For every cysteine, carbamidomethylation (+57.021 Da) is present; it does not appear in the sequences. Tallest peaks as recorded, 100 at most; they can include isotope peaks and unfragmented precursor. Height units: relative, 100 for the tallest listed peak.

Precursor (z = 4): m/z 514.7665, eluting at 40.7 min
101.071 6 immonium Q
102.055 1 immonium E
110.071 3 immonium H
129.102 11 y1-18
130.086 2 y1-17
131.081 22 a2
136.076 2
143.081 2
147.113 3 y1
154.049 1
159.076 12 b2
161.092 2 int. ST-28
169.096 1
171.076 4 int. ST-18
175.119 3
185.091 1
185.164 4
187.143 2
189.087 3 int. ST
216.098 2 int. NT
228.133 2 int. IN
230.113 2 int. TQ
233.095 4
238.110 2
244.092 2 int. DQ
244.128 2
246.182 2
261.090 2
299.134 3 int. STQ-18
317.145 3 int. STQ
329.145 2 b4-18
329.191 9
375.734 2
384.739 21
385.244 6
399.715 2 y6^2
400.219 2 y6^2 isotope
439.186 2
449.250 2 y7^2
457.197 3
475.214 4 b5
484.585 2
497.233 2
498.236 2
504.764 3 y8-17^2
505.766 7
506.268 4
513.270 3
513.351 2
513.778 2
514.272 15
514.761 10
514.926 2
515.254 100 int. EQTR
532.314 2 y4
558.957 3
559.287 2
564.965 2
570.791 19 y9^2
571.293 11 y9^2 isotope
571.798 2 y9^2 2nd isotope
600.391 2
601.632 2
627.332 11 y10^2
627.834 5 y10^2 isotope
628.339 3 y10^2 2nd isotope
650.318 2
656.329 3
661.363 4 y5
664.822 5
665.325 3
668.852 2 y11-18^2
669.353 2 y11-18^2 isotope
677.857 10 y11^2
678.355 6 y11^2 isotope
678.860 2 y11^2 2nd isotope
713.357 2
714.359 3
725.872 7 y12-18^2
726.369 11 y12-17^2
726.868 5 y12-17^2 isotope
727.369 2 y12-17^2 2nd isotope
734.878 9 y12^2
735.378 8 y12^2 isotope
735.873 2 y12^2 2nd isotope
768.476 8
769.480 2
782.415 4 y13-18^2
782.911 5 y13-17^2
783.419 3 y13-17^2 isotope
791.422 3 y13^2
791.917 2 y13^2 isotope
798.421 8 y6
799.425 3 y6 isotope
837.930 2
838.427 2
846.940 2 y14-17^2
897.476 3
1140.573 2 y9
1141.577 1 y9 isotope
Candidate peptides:
1. SASTQINTIDQVHEQTRK (confidence 0.99)
Monoisotopic mass: 2055.0345 Da; Error: +1.2 ppm; Matched intensity: 68%; Cleavages seen: 11 of 17; Observed mass: 2055.037 Da; Order taken from the database: S1-A2, S3-Q5, D10-Q11, Q15-R17

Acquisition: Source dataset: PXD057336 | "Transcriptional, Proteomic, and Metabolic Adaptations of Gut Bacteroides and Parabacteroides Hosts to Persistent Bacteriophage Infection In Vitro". Proteins were proteolysed with trypsin. Acquired on Orbitrap Exploris 480 with HCD.